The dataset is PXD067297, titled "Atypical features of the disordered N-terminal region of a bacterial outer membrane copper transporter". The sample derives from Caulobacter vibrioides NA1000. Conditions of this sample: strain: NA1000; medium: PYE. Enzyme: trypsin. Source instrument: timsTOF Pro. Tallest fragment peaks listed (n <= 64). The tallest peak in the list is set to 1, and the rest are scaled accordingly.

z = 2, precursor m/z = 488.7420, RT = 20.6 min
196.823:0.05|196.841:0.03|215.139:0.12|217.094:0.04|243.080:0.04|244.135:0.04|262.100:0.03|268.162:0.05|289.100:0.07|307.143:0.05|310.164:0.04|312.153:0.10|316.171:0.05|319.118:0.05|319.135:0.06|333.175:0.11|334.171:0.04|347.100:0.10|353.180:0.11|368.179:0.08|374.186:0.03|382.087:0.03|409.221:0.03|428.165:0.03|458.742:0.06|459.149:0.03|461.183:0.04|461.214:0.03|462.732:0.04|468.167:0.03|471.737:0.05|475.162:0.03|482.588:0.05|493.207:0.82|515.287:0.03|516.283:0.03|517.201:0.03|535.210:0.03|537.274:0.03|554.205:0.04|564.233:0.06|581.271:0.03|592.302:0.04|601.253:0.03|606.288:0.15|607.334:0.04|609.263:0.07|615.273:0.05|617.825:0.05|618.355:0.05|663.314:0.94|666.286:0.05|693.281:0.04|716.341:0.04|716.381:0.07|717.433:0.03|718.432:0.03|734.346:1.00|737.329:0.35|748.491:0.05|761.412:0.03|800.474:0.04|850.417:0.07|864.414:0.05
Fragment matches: y3+ = 333.175 | y4+ = 493.207 | y5+ = 606.288 | y6+ = 663.314 | y7+ = 734.346 | y7-H2O+ = 716.341 | b4-H2O+ = 353.180 | a2+ = 215.139 | int C(cam)GE = 347.100
Top candidate: ELAGLC(cam)GEK (near certain)
Molecular formula: C40H69N11O15S
Precursor mass error: -0.1 ppm
Intensity explained: 56%
Precursor neutral mass: 975.469 Da
Stretches of unproven order: E1-L2, G7-K9